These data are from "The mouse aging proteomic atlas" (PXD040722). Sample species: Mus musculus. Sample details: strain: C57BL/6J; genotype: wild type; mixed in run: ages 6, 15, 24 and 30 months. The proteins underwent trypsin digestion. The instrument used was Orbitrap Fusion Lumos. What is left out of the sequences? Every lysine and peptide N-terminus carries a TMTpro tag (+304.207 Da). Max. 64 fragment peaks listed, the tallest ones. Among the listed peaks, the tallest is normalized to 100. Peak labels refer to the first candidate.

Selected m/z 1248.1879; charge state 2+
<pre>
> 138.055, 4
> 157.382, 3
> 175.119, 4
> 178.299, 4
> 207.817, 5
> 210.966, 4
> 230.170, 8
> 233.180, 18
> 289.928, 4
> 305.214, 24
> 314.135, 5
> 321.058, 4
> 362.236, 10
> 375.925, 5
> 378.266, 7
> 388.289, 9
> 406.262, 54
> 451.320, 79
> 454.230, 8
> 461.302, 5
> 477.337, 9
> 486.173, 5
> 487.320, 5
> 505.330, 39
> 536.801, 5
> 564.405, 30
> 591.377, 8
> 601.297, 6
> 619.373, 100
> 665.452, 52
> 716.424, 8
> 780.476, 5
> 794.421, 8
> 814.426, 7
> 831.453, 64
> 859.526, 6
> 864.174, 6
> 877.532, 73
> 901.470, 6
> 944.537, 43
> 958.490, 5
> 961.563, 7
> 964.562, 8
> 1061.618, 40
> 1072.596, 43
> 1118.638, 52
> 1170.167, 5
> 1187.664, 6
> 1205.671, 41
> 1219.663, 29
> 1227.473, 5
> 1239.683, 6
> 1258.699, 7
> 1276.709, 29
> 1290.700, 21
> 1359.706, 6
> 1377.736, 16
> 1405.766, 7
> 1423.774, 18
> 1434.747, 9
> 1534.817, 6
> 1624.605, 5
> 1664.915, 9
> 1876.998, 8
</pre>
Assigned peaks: 619.373 is b3+, 451.320 is y1+, 877.532 is y5+, 831.453 is b5+, 406.262 is b1+, 1118.638 is y8+, 665.452 is y3+, 1072.596 is b7+, 944.537 is b6+, 1205.671 is y9+, 1061.618 is y7+, 505.330 is b2+, 564.405 is y2+, 1276.709 is y10+, 1219.663 is b8+, 305.214 is cleaved tag, 1290.700 is b9+, 1423.774 is y11+, 1377.736 is b10+, 477.337 is a2+, 1664.915 is y13+, 1434.747 is b11+, 1876.998 is y15+, 964.562 is y6+, 716.424 is b4+, 591.377 is a3+, 454.230 is internal PDLQ, 814.426 is b5-NH3+, 1258.699 is y10-H2O+, 1405.766 is y11-H2O+, 378.266 is a1+, 1534.817 is y12-NH3+, 1187.664 is y9-H2O+, 601.297 is internal PDLQF, 859.526 is y5-H2O+, 1239.683 is p-NH3++, 487.320 is b2-H2O+, 780.476 is y4+, 314.135 is internal PDT
ID: TVNPDLQFASGPSPDTLK
Certainty: 99%
Formula: C99[13C]14H181N23[15N]4O35
Mass error: +1.9 ppm
Matched intensity: 87%
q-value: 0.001
Protein match: Collagen alpha-4(IV) chain (Col4a4, Q9QZR9)
Observed mass: 2494.361 Da
Peptide ends: one end was not made by the enzyme
Residues whose order the peaks leave open: none